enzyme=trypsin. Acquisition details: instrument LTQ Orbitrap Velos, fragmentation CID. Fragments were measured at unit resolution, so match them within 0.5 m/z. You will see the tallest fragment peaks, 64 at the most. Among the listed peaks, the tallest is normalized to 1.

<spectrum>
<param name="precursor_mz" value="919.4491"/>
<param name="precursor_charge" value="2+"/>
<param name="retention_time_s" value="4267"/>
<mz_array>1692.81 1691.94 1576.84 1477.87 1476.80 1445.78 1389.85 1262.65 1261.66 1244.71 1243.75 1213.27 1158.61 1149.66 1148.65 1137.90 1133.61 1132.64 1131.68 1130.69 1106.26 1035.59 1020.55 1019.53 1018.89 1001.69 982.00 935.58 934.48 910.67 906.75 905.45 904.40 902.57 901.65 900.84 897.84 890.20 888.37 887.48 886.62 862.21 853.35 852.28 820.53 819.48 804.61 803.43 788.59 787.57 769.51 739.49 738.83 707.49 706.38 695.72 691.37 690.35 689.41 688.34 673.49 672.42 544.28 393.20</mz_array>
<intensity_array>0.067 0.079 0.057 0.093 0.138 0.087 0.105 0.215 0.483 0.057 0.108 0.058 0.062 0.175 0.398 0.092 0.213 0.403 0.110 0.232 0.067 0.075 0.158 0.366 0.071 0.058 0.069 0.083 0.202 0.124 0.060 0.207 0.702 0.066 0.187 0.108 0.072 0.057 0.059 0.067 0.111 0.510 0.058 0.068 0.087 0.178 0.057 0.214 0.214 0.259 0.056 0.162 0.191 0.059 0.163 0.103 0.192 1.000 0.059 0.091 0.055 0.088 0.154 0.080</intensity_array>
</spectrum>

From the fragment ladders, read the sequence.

For precursor m/z 919.4491 and charge 2+: neutral mass 1836.884 Da.

We read the y series from the C-terminus, starting from water plus a proton (19.018):
y(n) 393.20: +374.18 = a gap (residues unknown)
y(n) 690.35: +297.15 = a gap (residues unknown)
y(n) 803.43: +113.08 = L/I
y(n) 904.40: +100.97 = T
y(n) 1019.53: +115.13 = D
y(n) 1132.64: +113.11 = L/I
y(n) 1261.66: +129.02 = E
y(n) 1389.85: +128.19 = K/Q
y(n) 1476.80: +86.95 = S
Delta mass, final y ion to intact peptide (MH+): 361.09 = a gap (residues unknown)

b series, N-terminal end first, starting from the mass of a proton (1.007):
b(n) 706.38: +705.37 = a gap (residues unknown)
b(n) 819.48: +113.10 = L/I
b(n) 934.48: +115.00 = D
b(n) 1035.59: +101.11 = T
b(n) 1148.65: +113.06 = L/I
b(n) 1445.78: +297.13 = a gap (residues unknown)
b(n) 1576.84: +131.06 = M
b(n) 1691.94: +115.10 = D
Beyond the last b ion, up to the whole peptide (MH+, less water): 127.94 = K/Q

Combined: [361.09 Da]S(K/Q)ELDTL[297.13 Da]MD(K/Q). These steps give only the mass of each gap. Any L could be I.

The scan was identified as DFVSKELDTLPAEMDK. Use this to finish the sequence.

The gap of 361.09 is DFV, calculated 361.164.
The gap of 297.13 is PAE, calculated 297.132.
Peptide mass: 1836.882 Da (calculated).

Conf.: near certain
Assignments: {"y3": 393.20, "y6": 690.35, "y7": 803.43, "y8": 904.40, "y9": 1019.53, "y10": 1132.64, "y11": 1261.66, "y12": 1389.85, "y12++": 695.72, "y13": 1476.80, "y13++": 738.83, "y15++": 862.21, "b6": 706.38, "b7": 819.48, "b8": 934.48, "b9": 1035.59, "b10": 1148.65, "b13": 1445.78, "b14": 1576.84, "b15": 1691.94, "y6-H2O": 672.42, "b6-H2O": 688.34, "b10-H2O": 1130.69, "precursor-H2O++": 910.67, "y6 iso1": 691.37, "b6 iso1": 707.49, "y7 iso1": 804.61, "b7 iso1": 820.53, "y8 iso1": 905.45, "b8 iso1": 935.58, "y9 iso1": 1020.55, "b10-H2O iso1": 1131.68, "y10 iso1": 1133.61, "b10 iso1": 1149.66, "y11 iso1": 1262.65, "y13 iso1": 1477.87, "b15 iso1": 1692.81}